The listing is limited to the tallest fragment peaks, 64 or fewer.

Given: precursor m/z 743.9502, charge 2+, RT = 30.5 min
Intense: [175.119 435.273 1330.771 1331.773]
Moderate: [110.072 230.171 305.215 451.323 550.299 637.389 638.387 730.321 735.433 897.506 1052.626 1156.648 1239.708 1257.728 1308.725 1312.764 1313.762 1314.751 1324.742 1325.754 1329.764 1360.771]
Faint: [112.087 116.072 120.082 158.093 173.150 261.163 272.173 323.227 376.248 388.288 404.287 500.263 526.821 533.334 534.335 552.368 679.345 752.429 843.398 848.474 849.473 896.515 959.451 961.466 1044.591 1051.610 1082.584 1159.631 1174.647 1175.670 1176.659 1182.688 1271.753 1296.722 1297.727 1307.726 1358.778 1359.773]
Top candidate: [+304.2071]-AK[+304.2071]EDFLR (confidence 90%)
Modified residues: a TMTpro tag on the N-terminus and a TMTpro tag on K2
Molecular formula: C55[13C]14H113N13[15N]4O18
Mass error: +3.9 ppm
Intensity explained: 25%
Backbone bonds with an ion: 5 of 6
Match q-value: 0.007
Protein match: cAMP-dependent protein kinase catalytic subunit beta (Prkacb, P68181)
Residues: 23-29
Stretches of unproven order: F5-L6
Labelled peaks: imm. R-17 at 112.087, imm. F at 120.082, y(1)-17 at 158.093, y(1) at 175.119, whole tag at 305.215, b(1) at 376.248, y(3) at 435.273, b(4)^2 at 526.821, y(4) at 550.299, y(5) at 679.345, prec-17^2 at 735.433, b(4) at 1052.626, b(5)-17 at 1182.688, b(6) at 1312.764

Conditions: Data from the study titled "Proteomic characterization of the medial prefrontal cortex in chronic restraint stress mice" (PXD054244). Sample species: Mus musculus. Sample details: material: medial prefrontal cortex. Enzyme: trypsin. The measurements were made on Orbitrap Fusion Lumos.